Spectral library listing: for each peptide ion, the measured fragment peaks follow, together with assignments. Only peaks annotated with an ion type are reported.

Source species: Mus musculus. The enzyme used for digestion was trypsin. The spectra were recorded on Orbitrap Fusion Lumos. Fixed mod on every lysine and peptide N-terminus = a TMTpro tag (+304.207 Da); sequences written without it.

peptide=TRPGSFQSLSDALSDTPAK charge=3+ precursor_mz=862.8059
305.2133 [124] (intact tag);
451.3180 [376] (y1);
522.3563 [162] (y2);
619.4078 [1000] (y3);
720.4551 [284] (y4);
835.4835 [107] (y5);
922.5141 [237] (y6);
933.9759 [175] (b15++);
1035.5990 [50] (y7);
1106.6326 [58] (y8);
1165.6251 [83] (b8);
1278.7070 [60] (b9);
1365.7333 [52] (b10);
1480.7661 [878] (b11);
1551.8027 [362] (b12);
1636.8964 [113] (a13);
1664.8905 [158] (b13);
1866.9480 [52] (b15)
Estimated confidence: confident